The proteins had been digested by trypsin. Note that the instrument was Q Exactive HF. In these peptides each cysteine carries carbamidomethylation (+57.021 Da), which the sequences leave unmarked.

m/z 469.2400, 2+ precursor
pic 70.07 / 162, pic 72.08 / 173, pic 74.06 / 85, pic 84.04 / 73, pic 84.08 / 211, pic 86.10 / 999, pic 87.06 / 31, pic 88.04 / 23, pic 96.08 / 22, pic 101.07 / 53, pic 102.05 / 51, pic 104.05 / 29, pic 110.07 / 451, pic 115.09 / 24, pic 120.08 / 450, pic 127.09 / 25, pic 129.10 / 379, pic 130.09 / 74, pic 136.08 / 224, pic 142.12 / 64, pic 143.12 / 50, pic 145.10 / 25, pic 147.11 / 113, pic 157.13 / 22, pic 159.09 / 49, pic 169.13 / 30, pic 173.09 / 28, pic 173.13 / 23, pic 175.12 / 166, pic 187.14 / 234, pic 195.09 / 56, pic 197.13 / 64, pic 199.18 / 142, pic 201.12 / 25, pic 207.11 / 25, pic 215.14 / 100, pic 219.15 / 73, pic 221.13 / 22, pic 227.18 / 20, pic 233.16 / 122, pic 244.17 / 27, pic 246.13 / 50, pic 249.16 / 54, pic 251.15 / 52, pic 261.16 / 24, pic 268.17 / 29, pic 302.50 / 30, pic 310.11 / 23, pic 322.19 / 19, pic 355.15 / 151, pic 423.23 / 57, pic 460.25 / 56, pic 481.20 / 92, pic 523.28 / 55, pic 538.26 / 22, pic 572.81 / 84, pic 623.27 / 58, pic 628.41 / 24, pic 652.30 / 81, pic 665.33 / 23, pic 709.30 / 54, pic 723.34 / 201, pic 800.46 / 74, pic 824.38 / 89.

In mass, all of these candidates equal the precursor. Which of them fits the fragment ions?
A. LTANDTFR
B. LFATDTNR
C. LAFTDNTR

A - LTANDTFR. The number of matched b and y ions is 8 for A, 3 for B and 2 for C.

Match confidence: 99%
Annotation:
immonium L/I: 86.10
immonium F: 120.08
a2: 187.14
y6: 723.34
y1: 175.12
b2: 215.14
y7: 824.38
immonium T: 74.06
y5: 652.30
b2-H2O: 197.13
y3: 423.23
immonium N: 87.06
b3-H2O: 268.17
immonium D: 88.04
y4: 538.26
y2: 322.19